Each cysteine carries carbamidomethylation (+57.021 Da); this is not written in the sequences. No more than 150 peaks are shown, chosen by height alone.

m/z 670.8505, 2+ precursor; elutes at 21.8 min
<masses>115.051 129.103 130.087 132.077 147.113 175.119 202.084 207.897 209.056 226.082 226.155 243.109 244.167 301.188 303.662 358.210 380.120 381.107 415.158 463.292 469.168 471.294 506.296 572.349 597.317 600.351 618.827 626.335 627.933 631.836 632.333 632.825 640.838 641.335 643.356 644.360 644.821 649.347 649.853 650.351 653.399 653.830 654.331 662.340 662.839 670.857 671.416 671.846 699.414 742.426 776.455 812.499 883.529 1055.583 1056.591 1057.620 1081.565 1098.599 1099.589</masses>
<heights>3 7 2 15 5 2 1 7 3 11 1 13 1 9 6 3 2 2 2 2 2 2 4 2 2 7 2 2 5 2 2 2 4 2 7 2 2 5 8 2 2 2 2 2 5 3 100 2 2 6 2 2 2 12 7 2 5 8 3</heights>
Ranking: {"NQGDALVHSTK[Carbamyl]K": "very likely, 85%"}
Elemental formula: C55H93N19O20 | Calculated mass: 1339.6844 Da | Precursor mass error: +1.5 ppm | Intensity explained: 26% | Cleavages seen: 6 of 11 | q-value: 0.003 | Neutral mass: 1339.686 Da | Residues whose order the peaks leave open: N1-Q2, G3-D4, A5-L6, S9-K11
Annotated peaks: 243.109 = b2 | 226.082 = b2-NH3 | 301.188 = y2-NH3 | 1098.599 = y10 | 129.103 = y1-H2O | 643.356 = y5 | 742.426 = y6 | 1081.565 = y10-NH3 | 147.113 = y1 | 506.296 = y4 | 670.857 = prec(2+) | 469.168 = b5-NH3 | 662.340 = prec-NH3(2+) | 626.335 = y5-NH3 | 415.158 = b4 | 644.360 = y5 isotope | 130.087 = y1-NH3

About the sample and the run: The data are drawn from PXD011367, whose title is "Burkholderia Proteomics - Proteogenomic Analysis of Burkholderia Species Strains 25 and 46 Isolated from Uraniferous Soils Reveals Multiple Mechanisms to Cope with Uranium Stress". The specimen is from Burkholderia sp. H5.7(2011). Sample conditions: strain: SRS-46; genome: SAMN08567954; material: cells; treatment: uranyl nitrate; dose: 1000 µM uranium; time: 1 day; medium: 4 M medium with 0.04% yeast extract. enzyme=trypsin. Acquisition was done on Q Exactive.